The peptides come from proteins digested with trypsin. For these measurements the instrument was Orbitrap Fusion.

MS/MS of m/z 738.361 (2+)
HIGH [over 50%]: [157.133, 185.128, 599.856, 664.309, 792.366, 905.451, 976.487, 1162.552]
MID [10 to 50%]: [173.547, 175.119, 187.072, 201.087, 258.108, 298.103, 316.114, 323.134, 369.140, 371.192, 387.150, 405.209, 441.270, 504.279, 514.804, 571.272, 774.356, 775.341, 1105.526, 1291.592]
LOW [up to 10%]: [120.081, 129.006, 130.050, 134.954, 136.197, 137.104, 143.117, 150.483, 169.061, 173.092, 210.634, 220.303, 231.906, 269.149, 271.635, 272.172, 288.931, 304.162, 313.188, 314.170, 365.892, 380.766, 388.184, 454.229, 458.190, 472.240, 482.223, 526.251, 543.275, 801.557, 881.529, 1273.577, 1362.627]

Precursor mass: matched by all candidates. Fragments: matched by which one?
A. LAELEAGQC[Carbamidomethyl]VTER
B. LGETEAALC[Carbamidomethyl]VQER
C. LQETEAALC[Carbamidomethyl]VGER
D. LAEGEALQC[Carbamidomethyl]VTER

D
How many b and y ions does each candidate match? 11 for A, 3 for B, 6 for C and 16 for D.

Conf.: 99%
Interpreted peaks: y6 (792.366); y7 (905.451); y8 (976.487); y10 (1162.552); y5 (664.309); b2 (185.128); a2 (157.133); y3 (405.209); y11 (1291.592); y1 (175.119); int. AEG (258.108); y9 (1105.526); y4 (504.279); int. AE (201.087); y6-NH3 (775.341); int. EGE-H2O (298.103); int. EGE (316.114); b6 (571.272); b4 (371.192); y6-H2O (774.356); int. EG (187.072); int. AEGE (387.150); y2 (304.162); y12 (1362.627); b5-H2O (482.223); int. EG-H2O (169.061); b3 (314.170); y11-H2O (1273.577); y3-NH3 (388.184); a6 (543.275); int. ALQ (313.188); int. AE-CO (173.092)